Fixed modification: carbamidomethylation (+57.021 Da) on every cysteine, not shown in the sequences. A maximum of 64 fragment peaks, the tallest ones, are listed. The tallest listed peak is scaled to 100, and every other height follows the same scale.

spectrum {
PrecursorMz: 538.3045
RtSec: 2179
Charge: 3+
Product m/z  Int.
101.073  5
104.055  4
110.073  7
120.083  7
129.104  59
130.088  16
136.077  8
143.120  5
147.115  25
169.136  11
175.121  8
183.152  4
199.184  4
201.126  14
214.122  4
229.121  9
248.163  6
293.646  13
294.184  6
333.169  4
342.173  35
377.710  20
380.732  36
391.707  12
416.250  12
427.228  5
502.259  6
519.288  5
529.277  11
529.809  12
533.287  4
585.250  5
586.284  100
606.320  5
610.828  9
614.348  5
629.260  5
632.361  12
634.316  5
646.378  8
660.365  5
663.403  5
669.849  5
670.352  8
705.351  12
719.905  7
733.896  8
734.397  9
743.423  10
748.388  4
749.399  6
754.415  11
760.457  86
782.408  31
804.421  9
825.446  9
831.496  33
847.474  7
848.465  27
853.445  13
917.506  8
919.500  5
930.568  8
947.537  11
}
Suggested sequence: RPGSMGPVAPNRVFK (99%)
Mods: none | Chemical formula: C71H117N23O18S | Calculated mass: 1611.8668 Da | Intensity explained: 67% | Backbone bonds with an ion: 8 of 14 | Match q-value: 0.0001 | Observed mass: 1611.892 Da
Interpreted peaks: {"b_6": 586.284, "y_6": 760.457, "y_1-H2O": 129.104, "y_6^2": 380.732, "b_7^2": 342.173, "y_7": 831.496, "b_8": 782.408, "y_1": 147.115, "y_1-NH3": 130.088, "b_9": 853.445, "b_6^2": 293.646, "y_7^2": 416.250, "b_8^2": 391.707, "a_8": 754.415, "y_6-NH3": 743.423, "b_12^2": 610.828, "b_14^2 M+1": 734.397, "a_9": 825.446, "y_8": 930.568, "b_14^2": 733.896, "y_5-NH3": 646.378, "F immonium": 120.083, "y_2": 294.184, "int PNRVF": 614.348, "b_13^2": 660.365, "b_9^2": 427.228, "y_5": 663.403, "b_7-H2O^2": 333.169, "M immonium": 104.055}
Likely interfering peptide: M[Oxidation]TAQHILVADEATAK/3 at m/z 538.95, with y_5 519.288, b_5 585.250, y_6 634.316, y_7 705.351, y_8 804.421, y_9 917.506

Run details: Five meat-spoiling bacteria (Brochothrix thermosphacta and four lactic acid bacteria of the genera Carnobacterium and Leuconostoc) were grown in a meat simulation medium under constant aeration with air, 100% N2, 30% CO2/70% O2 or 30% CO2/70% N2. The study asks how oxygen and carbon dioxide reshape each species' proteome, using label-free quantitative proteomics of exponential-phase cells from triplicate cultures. Conditions of this sample: material: bacterial cells; medium: meat simulation medium; time: exponential growth phase. Proteins were cut into peptides with trypsin. Instrument used: Q Exactive HF-X. Fragmentation used: HCD.